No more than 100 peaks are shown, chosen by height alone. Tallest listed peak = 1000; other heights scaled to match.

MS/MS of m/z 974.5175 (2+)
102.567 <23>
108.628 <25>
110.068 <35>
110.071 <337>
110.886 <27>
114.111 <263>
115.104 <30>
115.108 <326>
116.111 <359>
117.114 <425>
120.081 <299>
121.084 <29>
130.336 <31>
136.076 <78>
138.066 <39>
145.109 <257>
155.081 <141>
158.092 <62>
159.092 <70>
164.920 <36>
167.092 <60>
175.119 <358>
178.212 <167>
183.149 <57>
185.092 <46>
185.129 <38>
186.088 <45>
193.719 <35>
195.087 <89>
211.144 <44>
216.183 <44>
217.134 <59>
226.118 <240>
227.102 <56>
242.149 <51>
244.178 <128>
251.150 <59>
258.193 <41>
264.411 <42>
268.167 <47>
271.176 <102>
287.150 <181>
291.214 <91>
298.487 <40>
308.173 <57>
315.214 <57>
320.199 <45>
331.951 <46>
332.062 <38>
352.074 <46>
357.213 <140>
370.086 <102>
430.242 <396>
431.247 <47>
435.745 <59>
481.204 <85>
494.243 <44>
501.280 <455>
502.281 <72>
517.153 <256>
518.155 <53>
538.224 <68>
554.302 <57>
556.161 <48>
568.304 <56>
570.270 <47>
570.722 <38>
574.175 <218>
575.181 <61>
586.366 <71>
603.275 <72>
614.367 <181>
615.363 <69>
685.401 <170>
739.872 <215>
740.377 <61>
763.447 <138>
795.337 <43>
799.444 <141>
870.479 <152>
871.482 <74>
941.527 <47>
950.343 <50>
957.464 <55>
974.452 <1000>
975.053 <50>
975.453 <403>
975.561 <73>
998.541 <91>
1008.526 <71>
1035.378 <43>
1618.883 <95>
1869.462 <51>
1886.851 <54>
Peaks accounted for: y4 at 357.213, b1 at 244.178, b2 at 315.214, b3 at 430.242, b4 at 501.280, b5 at 614.367, b6 at 685.401, b7 at 799.444, b8 at 870.479, b9 at 941.527, b10 at 998.541, b11(2+) at 568.304, b14(2+) at 739.872, y2-H2O at 185.129, y3-H2O at 242.149, a1 at 216.183, a5 at 586.366, int. PGA at 226.118, int. LPG at 268.167, int. GHL at 308.173, int. HLDD at 481.204, imm H at 110.071, tag ion at 145.109, reporter ion at 114.111, reporter ion at 115.104, reporter ion at 115.108, reporter ion at 116.111, reporter ion at 117.114, b3 M+1 at 431.247, b4 M+1 at 502.281, b14(2+) M+1 at 740.377, b8 M+1 at 871.482
Possible identities: {"(itraq4)-VADALANAAGHLDDLPGAL": "very high"}
PTMs: an iTRAQ 4-plex tag on the N-terminus; Calculated monoisotopic mass: 1947.0183 Da; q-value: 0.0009; Peptide ends: one end was not made by the enzyme

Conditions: The biological source of the sample is Mus musculus. Protease used: trypsin. Instrument = Q Exactive.